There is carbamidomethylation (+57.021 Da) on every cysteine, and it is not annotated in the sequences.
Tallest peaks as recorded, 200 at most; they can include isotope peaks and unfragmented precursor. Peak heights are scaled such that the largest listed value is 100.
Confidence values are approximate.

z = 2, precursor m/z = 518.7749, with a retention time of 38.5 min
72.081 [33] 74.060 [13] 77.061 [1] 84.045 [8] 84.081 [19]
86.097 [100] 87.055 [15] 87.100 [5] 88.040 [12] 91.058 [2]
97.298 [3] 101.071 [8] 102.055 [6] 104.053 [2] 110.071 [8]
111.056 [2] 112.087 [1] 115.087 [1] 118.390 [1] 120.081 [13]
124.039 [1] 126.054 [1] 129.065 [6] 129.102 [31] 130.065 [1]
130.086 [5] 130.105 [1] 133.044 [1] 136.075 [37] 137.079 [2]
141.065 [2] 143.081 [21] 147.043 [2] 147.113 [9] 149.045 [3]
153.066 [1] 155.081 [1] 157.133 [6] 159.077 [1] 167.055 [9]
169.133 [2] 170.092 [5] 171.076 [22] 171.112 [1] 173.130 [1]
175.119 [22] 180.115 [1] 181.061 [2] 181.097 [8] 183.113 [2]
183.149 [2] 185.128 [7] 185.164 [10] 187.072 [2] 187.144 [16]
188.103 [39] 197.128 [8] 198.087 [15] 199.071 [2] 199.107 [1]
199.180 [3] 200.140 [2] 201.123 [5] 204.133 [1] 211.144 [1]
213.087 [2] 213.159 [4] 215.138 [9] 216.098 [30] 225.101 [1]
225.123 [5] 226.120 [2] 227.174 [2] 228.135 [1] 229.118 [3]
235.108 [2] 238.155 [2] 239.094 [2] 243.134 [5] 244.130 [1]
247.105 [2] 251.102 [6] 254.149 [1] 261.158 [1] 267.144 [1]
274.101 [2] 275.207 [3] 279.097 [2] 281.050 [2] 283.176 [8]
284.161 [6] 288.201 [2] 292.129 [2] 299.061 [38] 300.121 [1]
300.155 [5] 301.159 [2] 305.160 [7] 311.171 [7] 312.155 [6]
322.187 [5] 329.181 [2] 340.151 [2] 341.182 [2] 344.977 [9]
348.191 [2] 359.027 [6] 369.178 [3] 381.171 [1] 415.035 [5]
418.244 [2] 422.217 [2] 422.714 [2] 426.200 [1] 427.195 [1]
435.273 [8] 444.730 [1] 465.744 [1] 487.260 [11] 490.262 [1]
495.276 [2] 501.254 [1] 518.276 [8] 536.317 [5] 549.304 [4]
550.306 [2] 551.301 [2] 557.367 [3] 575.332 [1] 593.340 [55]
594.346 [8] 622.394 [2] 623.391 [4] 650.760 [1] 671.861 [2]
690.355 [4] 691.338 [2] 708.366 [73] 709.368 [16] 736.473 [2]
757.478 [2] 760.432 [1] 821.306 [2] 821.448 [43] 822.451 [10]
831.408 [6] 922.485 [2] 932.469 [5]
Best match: NTLDGTIFR
Certainty: firm, 99%
Modified residues: none | Chemical formula: C45H73N13O15 | Cleavages seen: 7 of 8 | Organism: Toxoplasma gondii | Precursor neutral mass: 1035.535 Da
Ion assignments:
m/z 175.119: y1
m/z 322.187: y2
m/z 435.273: y3
m/z 536.317: y4
m/z 593.340: y5
m/z 708.366: y6
m/z 821.448: y7
m/z 216.098: b2
m/z 329.181: b3
m/z 305.160: y2-NH3
m/z 418.244: y3-NH3
m/z 575.332: y5-H2O
m/z 690.355: y6-H2O
m/z 691.338: y6-NH3
m/z 198.087: b2-H2O
m/z 199.071: b2-NH3
m/z 311.171: b3-H2O
m/z 312.155: b3-NH3
m/z 426.200: b4-H2O
m/z 87.055: a1
m/z 188.103: a2
m/z 141.065: internal GT-H2O
m/z 159.077: internal GT
m/z 187.144: internal TL-CO
m/z 197.128: internal TL-H2O
m/z 201.123: internal LD-CO
m/z 215.138: internal TL
m/z 229.118: internal LD
m/z 261.158: internal IF
m/z 274.101: internal DGT
m/z 74.060: imm T
m/z 86.097: imm L/I
m/z 88.040: imm D
m/z 112.087: imm R-NH3
m/z 120.081: imm F
m/z 87.100: imm L/I M+1
m/z 594.346: y5 M+1
m/z 709.368: y6 M+1
m/z 822.451: y7 M+1

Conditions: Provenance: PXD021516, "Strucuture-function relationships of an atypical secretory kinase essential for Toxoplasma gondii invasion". The sample was prepared from Toxoplasma gondii GT1. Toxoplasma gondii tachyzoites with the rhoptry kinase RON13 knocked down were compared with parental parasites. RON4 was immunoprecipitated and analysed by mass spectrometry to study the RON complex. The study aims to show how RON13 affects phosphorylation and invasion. For digestion, trypsin was used. MS used: Q Exactive Plus.